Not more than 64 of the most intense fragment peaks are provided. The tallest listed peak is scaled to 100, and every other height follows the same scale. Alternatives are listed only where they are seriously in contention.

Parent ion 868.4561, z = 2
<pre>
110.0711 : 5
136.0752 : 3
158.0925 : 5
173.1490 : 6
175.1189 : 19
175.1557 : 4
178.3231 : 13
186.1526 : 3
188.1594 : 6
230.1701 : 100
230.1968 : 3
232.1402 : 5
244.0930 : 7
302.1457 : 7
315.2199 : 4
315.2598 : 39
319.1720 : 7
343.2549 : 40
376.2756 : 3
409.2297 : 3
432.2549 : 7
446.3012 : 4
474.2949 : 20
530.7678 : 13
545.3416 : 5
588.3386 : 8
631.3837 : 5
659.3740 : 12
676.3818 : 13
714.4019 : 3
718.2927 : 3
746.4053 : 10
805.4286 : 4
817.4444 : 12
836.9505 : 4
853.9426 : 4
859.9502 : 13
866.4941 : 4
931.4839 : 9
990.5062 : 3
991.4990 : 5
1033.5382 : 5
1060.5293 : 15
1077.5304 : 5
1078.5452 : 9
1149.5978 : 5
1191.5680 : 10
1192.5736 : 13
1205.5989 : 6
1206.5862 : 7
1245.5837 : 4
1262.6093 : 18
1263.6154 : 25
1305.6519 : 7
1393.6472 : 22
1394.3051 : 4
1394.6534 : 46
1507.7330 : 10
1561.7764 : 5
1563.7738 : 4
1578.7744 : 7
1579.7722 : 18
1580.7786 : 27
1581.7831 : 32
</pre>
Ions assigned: {"175.1189": "y1", "232.1402": "y2", "319.1720": "y3", "432.2549": "y4", "545.3416": "y5", "676.3818": "y6", "805.4286": "y7", "990.5062": "y9", "1077.5304": "y10", "1205.5989": "y12", "1262.6093": "y13", "1393.6472": "y14", "343.2549": "b1", "474.2949": "b2", "588.3386": "b4", "659.3740": "b5", "746.4053": "b6", "817.4444": "b7", "931.4839": "b8", "1060.5293": "b9", "1191.5680": "b10", "1561.7764": "b14", "158.0925": "y1-NH3", "302.1457": "y3-NH3", "1245.5837": "y13-NH3", "315.2598": "a1", "446.3012": "a2", "631.3837": "a5", "859.9502": "p-NH3²⁺", "244.0930": "int(NE)", "230.1701": "intact tag", "1192.5736": "b10 iso1", "1263.6154": "y13 iso1"}
Peptide call: [TMT6plex]-IMGGASANEMLLSGR (confidence 99%)
Error: +1.0 ppm
Bonds covered: 14 of 14
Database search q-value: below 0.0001
Neutral mass: 1734.898 Da
Stretches of unproven order: none

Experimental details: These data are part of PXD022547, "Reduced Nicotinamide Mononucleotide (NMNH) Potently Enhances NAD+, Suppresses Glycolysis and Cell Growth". The sample analysed here came from Homo sapiens. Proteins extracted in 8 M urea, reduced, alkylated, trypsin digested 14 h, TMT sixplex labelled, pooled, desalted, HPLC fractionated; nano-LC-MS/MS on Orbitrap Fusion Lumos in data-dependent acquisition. Recorded for this sample: material: cultured cells. The enzyme used for digestion was trypsin. Instrument: Orbitrap Fusion Lumos, HCD.